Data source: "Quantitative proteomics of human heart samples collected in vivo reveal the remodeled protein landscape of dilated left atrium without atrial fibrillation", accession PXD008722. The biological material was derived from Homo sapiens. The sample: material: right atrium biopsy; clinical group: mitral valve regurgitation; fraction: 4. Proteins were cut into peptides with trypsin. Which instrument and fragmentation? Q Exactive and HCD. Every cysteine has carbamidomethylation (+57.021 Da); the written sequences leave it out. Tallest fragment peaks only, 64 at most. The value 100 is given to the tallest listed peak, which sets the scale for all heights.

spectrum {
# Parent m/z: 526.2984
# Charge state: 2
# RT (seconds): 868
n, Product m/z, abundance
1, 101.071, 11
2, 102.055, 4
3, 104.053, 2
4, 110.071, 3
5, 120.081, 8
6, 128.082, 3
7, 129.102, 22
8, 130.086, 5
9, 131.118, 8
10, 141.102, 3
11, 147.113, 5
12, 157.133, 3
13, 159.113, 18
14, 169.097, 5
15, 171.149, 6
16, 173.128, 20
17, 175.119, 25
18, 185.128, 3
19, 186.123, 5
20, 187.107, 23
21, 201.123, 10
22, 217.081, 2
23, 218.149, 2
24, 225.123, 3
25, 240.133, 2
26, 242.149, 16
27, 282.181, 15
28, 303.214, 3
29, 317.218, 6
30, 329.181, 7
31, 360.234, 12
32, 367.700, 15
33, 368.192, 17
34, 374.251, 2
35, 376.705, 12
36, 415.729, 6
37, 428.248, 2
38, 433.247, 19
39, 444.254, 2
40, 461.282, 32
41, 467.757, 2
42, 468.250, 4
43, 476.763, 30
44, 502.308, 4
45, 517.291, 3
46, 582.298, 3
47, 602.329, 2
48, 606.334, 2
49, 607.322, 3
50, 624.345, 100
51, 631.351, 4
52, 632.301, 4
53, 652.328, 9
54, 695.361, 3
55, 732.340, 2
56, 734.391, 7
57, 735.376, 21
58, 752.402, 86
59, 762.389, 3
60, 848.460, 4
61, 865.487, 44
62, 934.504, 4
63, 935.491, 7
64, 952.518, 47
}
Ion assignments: y1 +R = 175.119; y2 +K = 303.214; y3 +G = 360.234; y4 +T = 461.282; y5 +Y = 624.345; y6 +Q = 752.402; y6^2 = 376.705; y7 +L = 865.487; y7^2 = 433.247; y8 +S = 952.518; y8^2 = 476.763; b2 +VS = 187.107; b4 +LQ = 428.248; y4-NH3 = 444.254; y5-H2O = 606.334; y5-NH3 = 607.322; y6-H2O = 734.391; y6-NH3 = 735.376; y6-H2O^2 = 367.700; y6-NH3^2 = 368.192; y7-NH3 = 848.460; y8-H2O = 934.504; y8-NH3 = 935.491; y8-H2O^2 = 467.757; y8-NH3^2 = 468.250; b2-H2O = 169.097; b3-H2O = 282.181; a2 = 159.113; parent-H2O^2 = 517.291; int SL-CO = 173.128; int GK = 186.123; int SL = 201.123; int LQ = 242.149; int SLQ = 329.181; imm(Q) = 101.071
Match: VSLQYTGKR 99%
Elemental formula: C46H78N14O14; Calculated mass: 1050.5822 Da; Precursor mass error: +0.1 ppm; Share of listed intensity explained: 83%; Bonds covered: 8 of 8; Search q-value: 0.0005; From protein: Titin (TTN, Q8WZ42); Residues: 30021-30029; Species: Homo sapiens; Order not shown by the fragments: none